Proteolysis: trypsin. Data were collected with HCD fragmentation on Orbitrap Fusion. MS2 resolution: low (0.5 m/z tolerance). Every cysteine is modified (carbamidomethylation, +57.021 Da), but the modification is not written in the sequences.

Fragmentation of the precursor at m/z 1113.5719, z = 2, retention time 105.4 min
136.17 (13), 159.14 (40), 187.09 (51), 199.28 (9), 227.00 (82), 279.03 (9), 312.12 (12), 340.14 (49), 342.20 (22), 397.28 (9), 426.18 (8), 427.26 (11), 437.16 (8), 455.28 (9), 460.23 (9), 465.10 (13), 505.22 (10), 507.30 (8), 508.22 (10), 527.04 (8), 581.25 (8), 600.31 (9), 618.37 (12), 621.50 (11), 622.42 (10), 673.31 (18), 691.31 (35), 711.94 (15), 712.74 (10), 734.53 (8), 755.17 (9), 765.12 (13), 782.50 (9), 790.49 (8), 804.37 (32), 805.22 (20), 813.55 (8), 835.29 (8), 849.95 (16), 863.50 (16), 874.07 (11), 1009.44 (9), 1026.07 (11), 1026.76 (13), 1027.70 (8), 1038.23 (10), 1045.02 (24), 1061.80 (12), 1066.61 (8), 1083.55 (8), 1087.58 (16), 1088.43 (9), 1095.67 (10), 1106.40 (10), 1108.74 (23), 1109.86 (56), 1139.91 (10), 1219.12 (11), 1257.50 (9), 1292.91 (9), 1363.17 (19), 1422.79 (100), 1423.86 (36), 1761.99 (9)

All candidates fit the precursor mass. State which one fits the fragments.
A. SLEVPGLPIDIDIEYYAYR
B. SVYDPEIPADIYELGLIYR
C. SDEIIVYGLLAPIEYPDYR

Choice B, SVYDPEIPADIYELGLIYR.

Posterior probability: 99%
Matched peaks: y12+ (1422.79), b2+ (187.09), a2+ (159.14), y12+ isotope (1423.86), b6+ (691.31), b7+ (804.37), b7+ isotope (805.22), b6-H2O+ (673.31), y7+ (863.50), b10+ (1087.58), y12++ (711.94), imm Y (136.17), b4+ (465.10), y5+ (621.50), b10+ isotope (1088.43), y8-NH3+ (1009.44), y15+ (1761.99), y6+ (734.53), a4+ (437.16)